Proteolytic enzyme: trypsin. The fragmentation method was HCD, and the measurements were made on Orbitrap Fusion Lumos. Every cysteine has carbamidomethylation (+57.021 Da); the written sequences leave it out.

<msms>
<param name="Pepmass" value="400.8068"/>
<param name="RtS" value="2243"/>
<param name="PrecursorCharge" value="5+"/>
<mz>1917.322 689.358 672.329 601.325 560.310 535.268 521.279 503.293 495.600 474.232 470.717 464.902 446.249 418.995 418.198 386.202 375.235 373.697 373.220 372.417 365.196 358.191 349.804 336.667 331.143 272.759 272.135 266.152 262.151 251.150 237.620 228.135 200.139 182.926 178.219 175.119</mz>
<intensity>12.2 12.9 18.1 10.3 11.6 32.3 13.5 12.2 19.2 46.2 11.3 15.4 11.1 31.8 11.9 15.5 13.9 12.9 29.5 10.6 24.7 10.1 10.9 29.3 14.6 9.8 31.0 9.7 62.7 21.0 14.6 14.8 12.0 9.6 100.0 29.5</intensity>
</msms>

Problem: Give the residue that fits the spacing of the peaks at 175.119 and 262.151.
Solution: Gap: 87.032 | Match: serine (S) | Residue mass: 87.032

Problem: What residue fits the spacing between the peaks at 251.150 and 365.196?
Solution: The match is asparagine (N): gap 114.046, residue mass 114.043.

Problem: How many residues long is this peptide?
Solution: The peptide has 17 residues.

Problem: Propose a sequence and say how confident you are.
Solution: IHNVGSPLK(+114.04)SQNHPDSR (almost certain)

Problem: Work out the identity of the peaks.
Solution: y1 at 175.119 | y4++ at 237.620 | b2 at 251.150 | y2 at 262.151 | b3 at 365.196 | y7-H2O++ at 418.198 | b4-H2O at 446.249 | y11+++ at 464.902 | y8++ at 470.717 | y4 at 474.232 | b5 at 521.279

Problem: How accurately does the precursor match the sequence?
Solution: By calculation the m/z is 400.8070, which means an error of -0.4 ppm.

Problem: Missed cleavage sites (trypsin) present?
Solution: Zero.

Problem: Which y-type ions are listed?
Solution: y1, y2, y4, y8 and y11.